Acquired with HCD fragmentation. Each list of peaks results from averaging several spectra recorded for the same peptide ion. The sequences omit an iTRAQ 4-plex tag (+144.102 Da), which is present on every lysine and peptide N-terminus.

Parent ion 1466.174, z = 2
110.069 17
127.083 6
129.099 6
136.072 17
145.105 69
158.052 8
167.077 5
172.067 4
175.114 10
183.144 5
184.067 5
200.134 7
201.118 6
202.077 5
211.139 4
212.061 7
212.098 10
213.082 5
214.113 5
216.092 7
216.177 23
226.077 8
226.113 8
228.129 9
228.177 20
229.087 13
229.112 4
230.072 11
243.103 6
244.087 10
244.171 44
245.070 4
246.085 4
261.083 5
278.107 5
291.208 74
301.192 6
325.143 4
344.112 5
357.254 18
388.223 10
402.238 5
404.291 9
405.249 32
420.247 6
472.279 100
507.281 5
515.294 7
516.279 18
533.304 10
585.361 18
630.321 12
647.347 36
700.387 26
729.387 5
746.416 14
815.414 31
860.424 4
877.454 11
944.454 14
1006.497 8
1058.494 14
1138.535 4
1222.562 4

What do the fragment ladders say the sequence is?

The 2+ precursor at m/z 1466.174 corresponds to a neutral mass of 2930.333 Da.

The y ladder begins at 19.018 (water plus a proton) and is read from the C-terminus:
y1 291.208: +272.190 = K(+144.10)
y2 405.249: +114.041 = N
y3 533.304: +128.055 = Q
y4 647.347: +114.043 = N
y5 746.416: +99.069 = V
y6 877.454: +131.038 = M
y7 1006.497: +129.043 = E
End of the y ladder to MH+: 1924.84 = a gap of unknown composition

b series | from N-terminus | start H+ (1.007):
b1 244.171: +243.164 = V with the terminal +144.10
b2 357.254: +113.083 = L/I
b3 472.279: +115.025 = D
b4 585.361: +113.082 = L/I
b5 700.387: +115.026 = D
b6 815.414: +115.027 = D
b7 944.454: +129.040 = E
b8 1058.494: +114.040 = N

Given the precursor mass, the b ion at 1058.494 and the y ion at 1006.497 break bonds that are 867.36 apart: a gap of unknown composition

Result: VLDLDDEN{867.36}EMVNQNK, incomplete where a mass is shown. Leu and Ile weigh the same, so both are written L.

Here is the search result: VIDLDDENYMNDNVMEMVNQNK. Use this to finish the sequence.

- YMNDNVM: calculated 867.326, observed 867.36
Total: 2930.334 Da calculated, 2930.333 Da from the precursor.

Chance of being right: 99%
Labelled peaks: b3 = 472.28, y1 = 291.21, cleaved tag = 145.11, b1 = 244.17, y4 = 647.35, y2 = 405.25, b6 = 815.41, b5 = 700.39, a1 = 216.18, b2 = 357.25, y3-NH3 = 516.28, b4 = 585.36, immonium Y = 136.07, b8 = 1058.49, b7 = 944.45, y5 = 746.42, y4-NH3 = 630.32, y6 = 877.45, internal ND = 230.07, internal EN = 244.09, y3 = 533.30, y2-NH3 = 388.22, y7 = 1006.50, internal EN-H2O = 226.08, internal EN-CO = 216.09, y3-H2O = 515.29, internal ID-CO = 201.12, internal NQ = 243.10, internal ME = 261.08, internal NV = 214.11, internal NY = 278.11, internal NDN = 344.11, y5-NH3 = 729.39, internal ND-CO = 202.08, y6-NH3 = 860.42, internal MN = 246.09, internal ID = 229.11, internal DE = 245.07